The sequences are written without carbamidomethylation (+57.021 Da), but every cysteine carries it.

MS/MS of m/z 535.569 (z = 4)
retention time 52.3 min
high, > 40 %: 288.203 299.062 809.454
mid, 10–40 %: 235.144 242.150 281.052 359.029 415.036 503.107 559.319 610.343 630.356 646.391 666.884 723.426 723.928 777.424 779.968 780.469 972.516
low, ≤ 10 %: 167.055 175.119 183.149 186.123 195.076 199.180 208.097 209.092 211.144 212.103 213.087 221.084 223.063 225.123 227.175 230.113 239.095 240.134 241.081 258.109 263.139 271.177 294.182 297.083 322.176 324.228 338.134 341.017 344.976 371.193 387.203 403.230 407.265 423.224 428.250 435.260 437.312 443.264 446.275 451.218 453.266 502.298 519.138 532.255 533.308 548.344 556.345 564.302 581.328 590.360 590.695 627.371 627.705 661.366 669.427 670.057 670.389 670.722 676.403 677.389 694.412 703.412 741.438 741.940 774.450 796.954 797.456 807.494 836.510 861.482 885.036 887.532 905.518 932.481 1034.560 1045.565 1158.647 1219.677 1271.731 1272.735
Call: LQEPLLLLGKEKFAGVDIR (high, 99%)
PTMs: none | Formula: C99H167N25O27 | Explained intensity: 42% | Cleavages seen: 16 of 18 | Protein's organism: Drosophila melanogaster | Measured neutral mass: 2138.247 Da
Fragment assignments: 288.203 (y2) | 666.884 (y12++) | 630.356 (y6) | 777.424 (y7) | 723.928 (y13++ iso1) | 723.426 (y13++) | 610.343 (y11++) | 242.150 (b2) | 559.319 (y5) | 780.469 (y14++ iso1) | 779.968 (y14++) | 225.123 (b2-NH3) | 1034.560 (y9) | 885.036 (y16++) | 905.518 (y8) | 590.695 (y16+++ iso1) | 324.228 (int. PLL) | 451.218 (b4-NH3) | 836.510 (y15++) | 694.412 (b6) | 1219.677 (y11) | 437.312 (int. PLLL) | 371.193 (b3) | 175.119 (y1) | 590.360 (y16+++) | 564.302 (b5-NH3) | 403.230 (y3) | 581.328 (b5) | 428.250 (int. LGKE) | 443.264 (int. GKEK) | 676.403 (b6-H2O) | 453.266 (y8++) | 677.389 (b6-NH3) | 502.298 (y4) | 271.177 (y2-NH3) | 807.494 (b7)
Likely co-fragmented peptide: VYYLSWLK [z=2] - 263.139 (b2) | 446.275 (y3) | 533.308 (y4) | 646.391 (y5) | 809.454 (y6) | 972.516 (y7)

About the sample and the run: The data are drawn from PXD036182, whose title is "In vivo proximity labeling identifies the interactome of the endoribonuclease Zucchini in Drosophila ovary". The material is from Drosophila melanogaster. Protease for the digest: trypsin. Tandem mass spectra were obtained on Orbitrap Eclipse by means of HCD fragmentation.